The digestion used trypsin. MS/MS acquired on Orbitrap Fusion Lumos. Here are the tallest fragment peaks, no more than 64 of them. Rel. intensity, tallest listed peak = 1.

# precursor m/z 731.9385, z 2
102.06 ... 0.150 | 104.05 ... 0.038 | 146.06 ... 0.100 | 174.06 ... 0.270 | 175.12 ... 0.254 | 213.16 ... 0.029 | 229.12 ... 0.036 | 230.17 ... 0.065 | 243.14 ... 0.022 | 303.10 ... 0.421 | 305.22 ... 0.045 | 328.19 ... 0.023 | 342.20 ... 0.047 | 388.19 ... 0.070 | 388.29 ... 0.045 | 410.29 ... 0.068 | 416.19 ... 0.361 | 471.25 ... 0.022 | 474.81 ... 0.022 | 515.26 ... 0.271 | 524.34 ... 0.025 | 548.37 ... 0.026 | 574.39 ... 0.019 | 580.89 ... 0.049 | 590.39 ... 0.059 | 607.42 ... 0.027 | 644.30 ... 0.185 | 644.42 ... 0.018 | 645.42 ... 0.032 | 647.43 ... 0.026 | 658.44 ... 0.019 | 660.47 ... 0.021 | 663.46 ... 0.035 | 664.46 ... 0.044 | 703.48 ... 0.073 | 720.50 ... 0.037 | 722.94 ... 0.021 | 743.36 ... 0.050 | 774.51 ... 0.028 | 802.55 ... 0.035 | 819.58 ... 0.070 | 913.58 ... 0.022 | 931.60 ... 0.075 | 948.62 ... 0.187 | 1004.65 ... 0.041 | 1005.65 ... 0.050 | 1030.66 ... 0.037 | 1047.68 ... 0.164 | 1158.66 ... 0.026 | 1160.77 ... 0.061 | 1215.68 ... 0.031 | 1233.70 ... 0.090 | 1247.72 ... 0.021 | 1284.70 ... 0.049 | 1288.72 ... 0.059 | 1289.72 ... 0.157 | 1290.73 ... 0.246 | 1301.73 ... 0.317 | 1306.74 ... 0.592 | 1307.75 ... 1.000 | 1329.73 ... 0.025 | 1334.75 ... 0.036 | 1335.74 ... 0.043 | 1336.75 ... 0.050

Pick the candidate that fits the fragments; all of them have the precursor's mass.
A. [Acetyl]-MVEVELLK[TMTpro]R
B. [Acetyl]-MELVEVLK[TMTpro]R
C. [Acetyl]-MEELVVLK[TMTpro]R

B

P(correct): 99%
Matched peaks: {"y1": 175.12, "y2": 607.42, "y3": 720.50, "y4": 819.58, "y4 2+": 410.29, "y5": 948.62, "y5 2+": 474.81, "y6": 1047.68, "y6 2+": 524.34, "y7": 1160.77, "y7 2+": 580.89, "y8 2+": 645.42, "b1": 174.06, "b2": 303.10, "b3": 416.19, "b4": 515.26, "b5": 644.30, "b6": 743.36, "y2-NH3": 590.39, "y3-NH3": 703.48, "y4-NH3": 802.55, "y5-NH3": 931.60, "y6-NH3": 1030.66, "a1": 146.06, "a3": 388.19, "p-H2O 2+": 722.94, "int LV": 213.16, "int VE": 229.12, "int EL": 243.14, "int VEV": 328.19, "int ELV": 342.20, "int EVLK[TMTpro]": 774.51, "imm. E": 102.06, "imm. M": 104.05, "whole tag": 305.22}